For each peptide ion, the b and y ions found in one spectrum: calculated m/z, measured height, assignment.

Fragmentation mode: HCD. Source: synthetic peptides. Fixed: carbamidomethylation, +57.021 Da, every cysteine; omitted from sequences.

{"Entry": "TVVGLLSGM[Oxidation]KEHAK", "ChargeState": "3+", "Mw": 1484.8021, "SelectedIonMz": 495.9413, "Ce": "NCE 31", "ms2": [[147.11, 0.070, "y1"], [201.12, 0.540, "b2"], [218.15, 0.070, "y2"], [300.19, 0.030, "b3"], [355.21, 0.050, "y3"], [357.21, 0.020, "b4"], [408.71, 0.010, "y7^2"], [452.22, 0.070, "y8^2"], [484.25, 0.030, "y4"], [508.76, 0.140, "y9^2"], [565.31, 0.080, "y10^2"], [593.82, 0.420, "y11^2"], [612.35, 0.060, "y5"], [634.84, 0.050, "b12^2"], [643.35, 1.000, "y12^2"], [692.88, 0.030, "y13^2"], [759.38, 0.040, "y6"], [816.40, 0.050, "y7"], [903.44, 0.110, "y8"], [1016.52, 0.030, "y9"]]}

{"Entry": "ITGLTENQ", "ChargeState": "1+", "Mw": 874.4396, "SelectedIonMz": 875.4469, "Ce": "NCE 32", "ms2": [[147.08, 0.180, "y1"], [215.14, 0.450, "b2"], [261.12, 1.000, "y2"], [272.16, 0.730, "b3"], [385.24, 0.160, "b4"], [486.29, 0.150, "b5"], [491.21, 0.360, "y4"], [615.33, 0.200, "b6"]]}

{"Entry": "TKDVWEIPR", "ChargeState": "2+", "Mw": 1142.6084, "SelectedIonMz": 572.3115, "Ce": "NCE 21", "ms2": [[230.15, 0.540, "b2"], [272.17, 0.240, "y2"], [345.18, 0.190, "b3"], [385.26, 0.160, "y3"], [444.25, 0.330, "b4"], [514.30, 0.240, "y4"], [521.79, 0.100, "y8^2"], [630.32, 0.120, "b5"], [700.38, 0.580, "y5"], [759.37, 0.090, "b6"], [799.45, 0.220, "y6"], [872.45, 0.170, "b7"], [914.47, 1.000, "y7"]]}

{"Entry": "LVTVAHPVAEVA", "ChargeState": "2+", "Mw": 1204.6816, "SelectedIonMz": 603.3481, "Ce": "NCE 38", "ms2": [[189.12, 0.577, "y2"], [213.16, 0.894, "b2"], [314.21, 0.235, "b3"], [389.20, 0.271, "y4"], [397.21, 0.624, "y8^2"], [413.28, 0.059, "b4"], [484.31, 0.200, "b5"], [585.32, 0.212, "y6"], [621.37, 0.894, "b6"], [722.38, 0.106, "y7"], [793.42, 0.059, "y8"], [817.49, 0.165, "b8"], [888.53, 0.376, "b9"], [993.54, 0.271, "y10"], [1017.57, 1.000, "b10"]]}

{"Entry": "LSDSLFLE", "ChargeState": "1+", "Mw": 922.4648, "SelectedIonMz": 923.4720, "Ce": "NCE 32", "ms2": [[201.12, 0.576, "b2"], [316.15, 0.697, "b3"], [403.18, 1.000, "b4"], [408.21, 0.197, "y3"], [516.27, 0.439, "b5"], [663.33, 0.455, "b6"]]}

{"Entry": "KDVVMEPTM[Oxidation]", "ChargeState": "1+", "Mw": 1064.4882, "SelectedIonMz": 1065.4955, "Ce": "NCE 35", "ms2": [[166.05, 0.210, "y1"], [244.13, 0.320, "b2"], [267.10, 0.390, "y2"], [343.20, 0.330, "b3"], [364.15, 1.000, "y3"], [442.27, 0.280, "b4"], [493.20, 0.060, "y4"], [573.31, 0.270, "b5"], [624.24, 0.040, "y5"], [702.35, 0.660, "b6"], [799.40, 0.050, "b7"], [900.45, 0.040, "b8"]]}

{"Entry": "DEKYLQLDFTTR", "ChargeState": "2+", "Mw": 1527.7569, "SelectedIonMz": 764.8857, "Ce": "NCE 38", "ms2": [[175.12, 0.200, "y1"], [245.08, 0.100, "b2"], [276.17, 0.090, "y2"], [373.17, 0.100, "b3"], [377.21, 0.090, "y3"], [524.28, 0.850, "y4"], [536.24, 0.370, "b4"], [639.31, 0.280, "y5"], [642.85, 0.050, "y10^2"], [649.32, 0.070, "b5"], [752.39, 0.400, "y6"], [777.38, 0.010, "b6"], [880.45, 0.640, "y7"], [993.54, 1.000, "y8"], [1156.60, 0.810, "y9"], [1284.69, 0.050, "y10"]]}

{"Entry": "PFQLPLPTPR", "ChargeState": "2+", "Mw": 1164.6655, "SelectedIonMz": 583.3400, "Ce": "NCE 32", "ms2": [[245.13, 0.170, "b2"], [272.17, 0.020, "y2"], [340.71, 0.010, "y6^2"], [373.19, 0.570, "b3"], [470.27, 0.100, "y4"], [486.27, 0.100, "b4"], [583.36, 0.060, "y5"], [680.41, 1.000, "y6"], [793.49, 0.200, "y7"], [921.55, 0.220, "y8"], [1068.62, 0.070, "y9"]]}

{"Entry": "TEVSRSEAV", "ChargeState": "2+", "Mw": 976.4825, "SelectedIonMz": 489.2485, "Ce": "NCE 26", "ms2": [[118.09, 0.110, "y1"], [189.12, 0.110, "y2"], [231.10, 0.600, "b2"], [330.17, 0.030, "b3"], [395.19, 0.050, "b7^2"], [430.71, 0.040, "b8^2"], [573.30, 0.030, "b5"], [648.33, 0.330, "y6"], [747.40, 1.000, "y7"], [789.37, 0.160, "b7"], [860.41, 0.230, "b8"], [876.44, 0.060, "y8"]]}

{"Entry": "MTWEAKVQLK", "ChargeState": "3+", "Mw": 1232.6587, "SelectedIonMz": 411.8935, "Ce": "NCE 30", "ms2": [[147.11, 0.310, "y1"], [233.10, 0.140, "b2"], [260.20, 0.180, "y2"], [308.21, 0.040, "y5^2"], [343.73, 0.120, "y6^2"], [388.26, 0.200, "y3"], [408.25, 0.090, "y7^2"], [487.32, 0.370, "y4"], [501.29, 0.590, "y8^2"], [551.82, 0.750, "y9^2"], [615.42, 0.200, "y5"], [686.46, 0.680, "y6"], [815.50, 1.000, "y7"], [1001.58, 0.040, "y8"]]}

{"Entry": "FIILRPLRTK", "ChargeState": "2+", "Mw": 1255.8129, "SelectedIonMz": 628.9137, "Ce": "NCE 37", "ms2": [[147.11, 0.180, "y1"], [248.16, 0.080, "y2"], [261.16, 1.000, "b2"], [307.70, 0.040, "y5^2"], [374.24, 0.250, "b3"], [404.26, 0.030, "y3"], [442.30, 0.030, "y7^2"], [487.33, 0.060, "b4"], [498.84, 0.080, "y8^2"], [505.34, 0.370, "b8^2"], [517.35, 0.040, "y4"], [555.38, 0.030, "y9^2"], [555.86, 0.140, "b9^2"], [614.40, 0.580, "y5"], [643.43, 0.160, "b5"], [770.50, 0.030, "y6"], [853.57, 0.040, "b7"], [883.58, 0.030, "y7"], [996.67, 0.060, "y8"]]}

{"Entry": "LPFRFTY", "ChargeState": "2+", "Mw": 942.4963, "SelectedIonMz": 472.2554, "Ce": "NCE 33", "ms2": [[182.08, 0.170, "y1"], [211.14, 0.050, "b2"], [283.13, 0.050, "y2"], [415.71, 1.000, "y6^2"], [430.20, 0.010, "y3"], [514.31, 0.020, "b4"], [586.30, 0.180, "y4"], [661.38, 0.020, "b5"], [733.37, 0.960, "y5"], [762.43, 0.020, "b6"], [830.42, 0.970, "y6"]]}